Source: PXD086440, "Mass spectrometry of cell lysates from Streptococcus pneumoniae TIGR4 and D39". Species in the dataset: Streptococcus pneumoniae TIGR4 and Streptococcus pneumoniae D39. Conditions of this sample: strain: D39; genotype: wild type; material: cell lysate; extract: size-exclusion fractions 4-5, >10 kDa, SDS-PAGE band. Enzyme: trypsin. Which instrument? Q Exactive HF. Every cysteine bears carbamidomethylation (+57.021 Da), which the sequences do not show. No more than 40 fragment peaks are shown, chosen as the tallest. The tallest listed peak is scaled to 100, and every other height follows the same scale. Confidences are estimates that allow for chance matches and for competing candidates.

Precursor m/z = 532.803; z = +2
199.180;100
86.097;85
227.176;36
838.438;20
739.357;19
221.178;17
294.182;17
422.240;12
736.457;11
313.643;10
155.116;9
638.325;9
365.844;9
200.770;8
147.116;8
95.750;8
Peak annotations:
- 147.12: y1 +K
- 294.18: y2 +F
- 422.24: y4 +GA
- 638.33: y6 +SE
- 739.36: y7 +T
- 838.44: y8 +V
- 227.18: b2 +LI
- 199.18: a2
- 86.10: imm(L/I)
Proposed peptides:
1. LIVTSEGAFK (prob. 99%)
Mods: none; Bond coverage: 6 of 9; From protein: Manganese ABC transporter substrate-binding lipoprotein PsaA (psaA, P0A4G2); Location: 200-209; Species: Streptococcus pneumoniae; Neutral mass: 1063.591 Da